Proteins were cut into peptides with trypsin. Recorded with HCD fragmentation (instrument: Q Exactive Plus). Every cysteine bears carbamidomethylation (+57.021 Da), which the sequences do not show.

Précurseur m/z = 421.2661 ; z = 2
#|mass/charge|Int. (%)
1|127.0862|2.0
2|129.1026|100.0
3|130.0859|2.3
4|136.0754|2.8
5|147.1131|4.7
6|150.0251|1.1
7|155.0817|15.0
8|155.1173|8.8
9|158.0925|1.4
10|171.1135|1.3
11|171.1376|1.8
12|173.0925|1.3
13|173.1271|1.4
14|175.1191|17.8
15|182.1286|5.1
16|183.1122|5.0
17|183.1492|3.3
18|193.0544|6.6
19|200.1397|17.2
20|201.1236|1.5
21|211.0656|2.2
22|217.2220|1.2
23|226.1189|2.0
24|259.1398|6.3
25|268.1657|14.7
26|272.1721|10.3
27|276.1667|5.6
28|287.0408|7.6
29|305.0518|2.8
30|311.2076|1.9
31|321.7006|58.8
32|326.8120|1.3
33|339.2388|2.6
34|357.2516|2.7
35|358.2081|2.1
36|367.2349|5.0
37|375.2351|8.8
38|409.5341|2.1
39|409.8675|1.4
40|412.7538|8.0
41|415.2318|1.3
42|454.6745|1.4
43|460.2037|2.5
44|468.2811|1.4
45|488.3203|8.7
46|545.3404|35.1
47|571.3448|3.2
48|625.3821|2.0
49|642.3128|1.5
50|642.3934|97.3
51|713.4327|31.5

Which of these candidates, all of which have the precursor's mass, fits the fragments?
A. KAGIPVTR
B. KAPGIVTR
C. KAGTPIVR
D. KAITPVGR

B - KAPGIVTR.

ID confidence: firm
Labelled peaks: 127.0862 internal-PG-CO, 155.0817 internal-PG, 158.0925 y1-NH3, 171.1135 internal-GI, 173.1271 internal-VT-CO, 175.1191 y1, 182.1286 b2-H2O, 183.1122 b2-NH3, 200.1397 b2, 201.1236 internal-VT, 226.1189 internal-APG, 259.1398 y2-NH3, 268.1657 internal-PGI, 276.1667 y2, 321.7006 y6^2, 358.2081 y3-NH3, 367.2349 internal-PGIV, 375.2351 y3, 412.7538 prec-NH3^2, 468.2811 internal-PGIVT, 488.3203 y4, 545.3404 y5, 642.3934 y6, 713.4327 y7